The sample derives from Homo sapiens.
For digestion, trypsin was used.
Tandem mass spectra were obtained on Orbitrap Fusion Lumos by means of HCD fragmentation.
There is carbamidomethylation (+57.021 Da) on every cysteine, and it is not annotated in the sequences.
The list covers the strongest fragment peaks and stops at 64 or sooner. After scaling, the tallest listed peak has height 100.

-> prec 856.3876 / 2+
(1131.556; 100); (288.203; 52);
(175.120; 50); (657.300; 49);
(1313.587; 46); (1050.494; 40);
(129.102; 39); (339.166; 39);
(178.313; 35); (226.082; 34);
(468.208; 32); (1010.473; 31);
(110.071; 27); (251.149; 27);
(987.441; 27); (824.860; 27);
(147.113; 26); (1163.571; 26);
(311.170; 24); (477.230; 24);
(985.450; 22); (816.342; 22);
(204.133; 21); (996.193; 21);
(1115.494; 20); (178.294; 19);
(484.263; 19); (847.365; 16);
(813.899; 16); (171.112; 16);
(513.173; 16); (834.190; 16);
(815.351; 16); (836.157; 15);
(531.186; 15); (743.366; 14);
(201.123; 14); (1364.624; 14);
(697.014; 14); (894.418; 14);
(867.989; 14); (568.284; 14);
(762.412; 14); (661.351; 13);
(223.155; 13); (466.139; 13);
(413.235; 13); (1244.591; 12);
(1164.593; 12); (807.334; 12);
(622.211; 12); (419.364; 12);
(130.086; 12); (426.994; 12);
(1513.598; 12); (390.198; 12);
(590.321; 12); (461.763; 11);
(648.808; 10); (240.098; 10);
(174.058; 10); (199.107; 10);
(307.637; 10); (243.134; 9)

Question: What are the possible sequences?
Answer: EAM(+15.99)NSICQTALSADGK (high)

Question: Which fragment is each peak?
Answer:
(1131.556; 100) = ?; (288.203; 52) = ?;
(175.120; 50) = ?; (657.300; 49) = ?;
(1313.587; 46) = ?; (1050.494; 40) = y10;
(129.102; 39) = y1-H2O; (339.166; 39) = ?;
(178.313; 35) = ?; (226.082; 34) = ?;
(468.208; 32) = ?; (1010.473; 31) = ?;
(110.071; 27) = ?; (251.149; 27) = ?;
(987.441; 27) = ?; (824.860; 27) = ?;
(147.113; 26) = y1; (1163.571; 26) = y11;
(311.170; 24) = ?; (477.230; 24) = y5;
(985.450; 22) = ?; (816.342; 22) = ?;
(204.133; 21) = y2; (996.193; 21) = ?;
(1115.494; 20) = ?; (178.294; 19) = ?;
(484.263; 19) = ?; (847.365; 16) = precursor-H2O++;
(813.899; 16) = ?; (171.112; 16) = ?;
(513.173; 16) = ?; (834.190; 16) = ?;
(815.351; 16) = ?; (836.157; 15) = ?;
(531.186; 15) = b5-H2O; (743.366; 14) = ?;
(201.123; 14) = ?; (1364.624; 14) = ?;
(697.014; 14) = ?; (894.418; 14) = ?;
(867.989; 14) = ?; (568.284; 14) = ?;
(762.412; 14) = ?; (661.351; 13) = y7;
(223.155; 13) = ?; (466.139; 13) = ?;
(413.235; 13) = ?; (1244.591; 12) = ?;
(1164.593; 12) = ?; (807.334; 12) = ?;
(622.211; 12) = ?; (419.364; 12) = ?;
(130.086; 12) = y1-NH3; (426.994; 12) = ?;
(1513.598; 12) = ?; (390.198; 12) = y4;
(590.321; 12) = y6; (461.763; 11) = ?;
(648.808; 10) = ?; (240.098; 10) = ?;
(174.058; 10) = ?; (199.107; 10) = ?;
(307.637; 10) = ?; (243.134; 9) = ?

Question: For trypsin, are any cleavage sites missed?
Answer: No missed sites.